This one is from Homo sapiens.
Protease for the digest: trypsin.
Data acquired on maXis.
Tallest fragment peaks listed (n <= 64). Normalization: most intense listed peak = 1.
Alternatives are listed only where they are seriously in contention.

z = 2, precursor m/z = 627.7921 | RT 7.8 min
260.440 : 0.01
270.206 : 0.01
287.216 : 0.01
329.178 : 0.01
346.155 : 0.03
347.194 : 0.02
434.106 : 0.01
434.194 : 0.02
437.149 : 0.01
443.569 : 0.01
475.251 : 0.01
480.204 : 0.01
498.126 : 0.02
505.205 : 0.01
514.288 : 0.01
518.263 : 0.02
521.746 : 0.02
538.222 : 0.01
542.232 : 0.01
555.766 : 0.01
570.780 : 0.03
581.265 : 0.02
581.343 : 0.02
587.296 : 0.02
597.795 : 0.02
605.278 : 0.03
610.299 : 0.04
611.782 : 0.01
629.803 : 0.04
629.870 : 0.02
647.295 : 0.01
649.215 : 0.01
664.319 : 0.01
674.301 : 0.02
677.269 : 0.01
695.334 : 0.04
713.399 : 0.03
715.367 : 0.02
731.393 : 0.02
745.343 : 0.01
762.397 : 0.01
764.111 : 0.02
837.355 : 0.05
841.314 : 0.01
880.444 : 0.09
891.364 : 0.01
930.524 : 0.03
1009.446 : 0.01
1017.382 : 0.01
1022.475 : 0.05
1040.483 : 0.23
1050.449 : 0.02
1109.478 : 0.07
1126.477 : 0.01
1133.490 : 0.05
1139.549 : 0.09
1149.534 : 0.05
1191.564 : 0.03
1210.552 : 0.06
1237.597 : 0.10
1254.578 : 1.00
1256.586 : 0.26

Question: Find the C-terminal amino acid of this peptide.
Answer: K = lysine.

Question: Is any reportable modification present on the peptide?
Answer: Yes, the peptide is modified: carbamidomethylation on C3.

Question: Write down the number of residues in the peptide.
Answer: Peptide length = 10 residues.

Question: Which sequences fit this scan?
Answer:
- DVC[+57.0215]KNYQEAK	very strong

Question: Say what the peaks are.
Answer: 329.178 y3-H2O, 347.194 y3, 475.251 y4, 880.444 y7, 891.364 b7-NH3, 1022.475 y8-H2O, 1040.483 y8, 1139.549 y9, 1254.578 prec

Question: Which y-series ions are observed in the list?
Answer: y3, y4, y7, y8 and y9.